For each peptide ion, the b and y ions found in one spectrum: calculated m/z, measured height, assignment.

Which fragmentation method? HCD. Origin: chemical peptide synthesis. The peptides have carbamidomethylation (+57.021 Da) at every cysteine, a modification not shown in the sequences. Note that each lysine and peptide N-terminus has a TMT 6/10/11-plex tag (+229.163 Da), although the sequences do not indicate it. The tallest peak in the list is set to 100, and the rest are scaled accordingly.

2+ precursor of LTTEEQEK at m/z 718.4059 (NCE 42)
343.254 : 89 b1
376.276 : 100 y1
444.302 : 28 b2
505.318 : 44 y2
545.350 : 23 b3
633.377 : 30 y3
674.392 : 47 b4
762.419 : 32 y4
803.435 : 34 b5
891.462 : 18 y5
931.493 : 17 b6
992.510 : 22 y6
1060.536 : 12 b7
1093.557 : 21 y7

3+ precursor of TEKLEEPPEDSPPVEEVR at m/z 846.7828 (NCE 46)
175.119 : 100 y1
274.187 : 99 y2
331.218 : 31 b1
364.701 : 3 y6++
403.230 : 32 y3
409.263 : 35 b3++
413.227 : 4 y7++
460.260 : 56 b2
465.805 : 25 b4++
514.256 : 3 y9++
530.326 : 60 b5++
532.273 : 15 y4
594.847 : 52 b6++
631.341 : 9 y5
691.900 : 2 b8++
728.394 : 44 y6
756.422 : 5 b9++
813.935 : 14 b10++
817.518 : 30 b3
825.446 : 56 y7
912.479 : 88 y8
930.602 : 11 b4
1027.505 : 15 y9
1059.645 : 13 b5
1156.548 : 7 y10
1188.688 : 10 b6
1253.601 : 10 y11
1350.654 : 12 y12

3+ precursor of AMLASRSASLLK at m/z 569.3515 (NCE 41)
245.184 : 1 y2++
301.207 : 51 b1
376.276 : 100 y1
430.255 : 25 b6++
432.248 : 58 b2
473.771 : 6 b7++
489.360 : 89 y2
502.327 : 4 y7++
509.289 : 4 b8++
545.332 : 68 b3
545.843 : 4 y8++
552.805 : 16 b9++
581.361 : 7 y9++
602.444 : 33 y3
609.347 : 20 b10++
616.369 : 69 b4
637.903 : 11 y10++
665.889 : 11 b11++
689.476 : 48 y4
703.401 : 40 b5
760.513 : 24 y5
847.545 : 36 y6
1104.603 : 3 b9
1161.715 : 3 y9
1217.687 : 5 b10
1330.771 : 4 b11

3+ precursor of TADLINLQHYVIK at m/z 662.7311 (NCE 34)
376.276 : 52 y1
444.779 : 38 y5++
489.360 : 70 y2
517.282 : 32 b3
588.428 : 99 y3
618.351 : 55 b9++
622.372 : 3 y8++
630.366 : 46 b4
699.883 : 29 b10++
735.456 : 10 y10++
743.450 : 33 b5
749.417 : 20 b11++
751.492 : 100 y4
805.959 : 4 b12++
857.493 : 61 b6
888.550 : 39 y5
970.577 : 29 b7
1016.609 : 10 y6
1098.636 : 54 b8

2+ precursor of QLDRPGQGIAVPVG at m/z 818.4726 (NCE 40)
175.108 : 14 y2
272.160 : 60 y3
358.229 : 26 b1
371.229 : 3 y4
471.313 : 13 b2
512.790 : 5 b7++
541.301 : 52 b8++
586.340 : 40 b3
597.843 : 80 b9++
633.362 : 100 b10++
682.896 : 16 b11++
731.422 : 3 b12++
742.441 : 9 b4
896.515 : 2 b6
1050.605 : 11 y11
1081.595 : 9 b8
1165.632 : 2 y12
1194.679 : 6 b9
1265.716 : 15 b10
1278.716 : 3 y13
1364.785 : 4 b11

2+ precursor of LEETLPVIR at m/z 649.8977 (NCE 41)
175.119 : 100 y1
288.203 : 11 y2
343.254 : 29 b1
387.271 : 2 y3
472.297 : 28 b2
484.324 : 32 y4
597.408 : 12 y5
601.339 : 47 b3
698.456 : 24 y6
702.387 : 97 b4
815.471 : 81 b5
827.499 : 22 y7
912.524 : 13 b6
956.541 : 23 y8
1011.592 : 10 b7

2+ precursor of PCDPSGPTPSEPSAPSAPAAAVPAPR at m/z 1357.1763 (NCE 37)
175.119 : 1 y1
272.172 : 3 y2
440.262 : 14 y4
487.254 : 7 b2
539.330 : 3 y5
602.281 : 100 b3
610.367 : 3 y6
681.404 : 2 y7
699.333 : 2 b4
786.365 : 7 b5
843.387 : 8 b6
849.494 : 8 y9
920.531 : 3 y10
940.440 : 1 b7
1041.487 : 7 b8
1104.616 : 10 y12
1175.653 : 2 y13
1225.572 : 1 b10
1354.615 : 5 b11
1359.738 : 14 y15
1488.781 : 1 y16
1609.737 : 1 b14
1672.865 : 5 y18
1870.966 : 1 y20